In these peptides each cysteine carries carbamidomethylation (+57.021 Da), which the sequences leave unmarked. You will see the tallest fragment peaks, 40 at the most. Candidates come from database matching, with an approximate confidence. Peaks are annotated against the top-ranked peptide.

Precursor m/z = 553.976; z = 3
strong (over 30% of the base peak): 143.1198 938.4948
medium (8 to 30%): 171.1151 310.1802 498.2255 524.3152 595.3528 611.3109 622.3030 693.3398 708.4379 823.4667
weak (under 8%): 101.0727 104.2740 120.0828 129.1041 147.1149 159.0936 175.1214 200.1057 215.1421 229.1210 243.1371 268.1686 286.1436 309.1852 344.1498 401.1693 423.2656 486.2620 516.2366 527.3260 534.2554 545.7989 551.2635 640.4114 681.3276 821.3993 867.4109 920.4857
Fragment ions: immonium Q at 101.0727, immonium F at 120.0828, y1 at 175.1214, b5 at 527.3260, y4 at 551.2635, y5 at 622.3030, b6 at 640.4114, y6 at 693.3398, y7 at 821.3993
Best hit: GKLDIIAQQAANFDR
How sure: fairly confident
PTMs: none
Explained intensity: 11%
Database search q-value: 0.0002
From protein: D-ribose ABC transporter substrate-binding protein (RAK27_09695, A0AAW9K6B9)
Organism: Carnobacterium maltaromaticum
Observed mass: 1658.906 Da
Residues the ladder does not order: G1-I5, A7-Q8, N12-D14

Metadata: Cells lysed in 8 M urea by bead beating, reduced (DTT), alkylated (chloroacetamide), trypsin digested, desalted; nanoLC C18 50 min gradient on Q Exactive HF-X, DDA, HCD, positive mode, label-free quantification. Recorded for this sample: material: bacterial cells; medium: meat simulation medium; time: exponential growth phase. The digesting enzyme was trypsin. The peptide ions were fragmented by HCD; the mass spectrometer was Q Exactive HF-X.